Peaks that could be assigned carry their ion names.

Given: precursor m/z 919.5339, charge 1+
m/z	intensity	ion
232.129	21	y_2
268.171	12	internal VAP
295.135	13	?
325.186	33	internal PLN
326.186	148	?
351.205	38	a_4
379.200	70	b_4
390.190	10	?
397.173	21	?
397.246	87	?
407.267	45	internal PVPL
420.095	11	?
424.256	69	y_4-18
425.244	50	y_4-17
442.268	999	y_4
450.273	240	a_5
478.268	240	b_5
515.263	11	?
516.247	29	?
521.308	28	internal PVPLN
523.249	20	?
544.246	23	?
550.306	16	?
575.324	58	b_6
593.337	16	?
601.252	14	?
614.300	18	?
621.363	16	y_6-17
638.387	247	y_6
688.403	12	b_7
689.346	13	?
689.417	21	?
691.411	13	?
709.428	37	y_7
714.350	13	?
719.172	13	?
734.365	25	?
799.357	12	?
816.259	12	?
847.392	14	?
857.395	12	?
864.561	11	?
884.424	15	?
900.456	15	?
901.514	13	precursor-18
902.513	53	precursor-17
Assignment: (-17.03)-QVAPVPLNV (99%)
PTMs: cyclisation to pyroglutamate on the N-terminus; Elemental formula: C43H70N10O12; Calculated mass: 918.5175 Da; Backbone bonds with an ion: 6 of 8; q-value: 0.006; From protein: Kinectin (KTN1, Q86UP2); Organism: Homo sapiens

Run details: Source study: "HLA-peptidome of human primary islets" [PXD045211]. Sample source (organism): Homo sapiens. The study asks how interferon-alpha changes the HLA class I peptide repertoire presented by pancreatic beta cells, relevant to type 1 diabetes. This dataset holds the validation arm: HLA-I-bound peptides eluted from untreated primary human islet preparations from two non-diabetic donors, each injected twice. Experimental condition: material: pancreatic islets; clinical group: non-diabetic donor; treatment: none (untreated); extract: HLA class I-bound peptides (W6/32 immunoprecipitation). Undigested sample; no protease applied. Spectra were acquired on timsTOF SCP.